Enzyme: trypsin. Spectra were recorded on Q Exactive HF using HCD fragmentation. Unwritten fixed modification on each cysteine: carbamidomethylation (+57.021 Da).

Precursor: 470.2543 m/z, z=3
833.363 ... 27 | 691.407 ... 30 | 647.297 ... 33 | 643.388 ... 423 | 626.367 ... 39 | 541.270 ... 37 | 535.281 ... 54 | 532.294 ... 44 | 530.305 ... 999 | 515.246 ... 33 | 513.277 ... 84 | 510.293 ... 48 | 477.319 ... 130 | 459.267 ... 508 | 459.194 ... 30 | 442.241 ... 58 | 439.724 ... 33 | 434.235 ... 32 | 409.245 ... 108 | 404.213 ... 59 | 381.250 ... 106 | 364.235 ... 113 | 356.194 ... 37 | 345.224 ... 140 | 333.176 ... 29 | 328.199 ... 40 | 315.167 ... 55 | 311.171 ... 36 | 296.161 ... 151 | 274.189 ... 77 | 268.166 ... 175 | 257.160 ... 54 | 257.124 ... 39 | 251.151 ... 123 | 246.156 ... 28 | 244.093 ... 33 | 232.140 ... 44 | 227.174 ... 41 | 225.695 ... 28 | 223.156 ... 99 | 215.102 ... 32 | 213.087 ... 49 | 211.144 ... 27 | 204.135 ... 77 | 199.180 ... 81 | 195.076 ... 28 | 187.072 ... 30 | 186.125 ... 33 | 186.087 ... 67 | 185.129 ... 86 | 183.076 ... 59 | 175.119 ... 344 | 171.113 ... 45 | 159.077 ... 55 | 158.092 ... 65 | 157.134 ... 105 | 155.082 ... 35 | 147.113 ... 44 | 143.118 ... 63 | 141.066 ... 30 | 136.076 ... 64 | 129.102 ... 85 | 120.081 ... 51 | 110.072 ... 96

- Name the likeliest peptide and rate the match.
  #1 HILIVDADQAEGK | very high

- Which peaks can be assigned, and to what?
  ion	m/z
H immonium	110.072
y1-H2O	129.102
y1	147.113
y2-H2O	186.125
y2	204.135
a2	223.156
b2	251.151
y3-H2O	315.167
y3	333.176
b3	364.235
y4	404.213
b4	477.319
y5-NH3	515.246
y6	647.297
b6	691.407
y8	833.363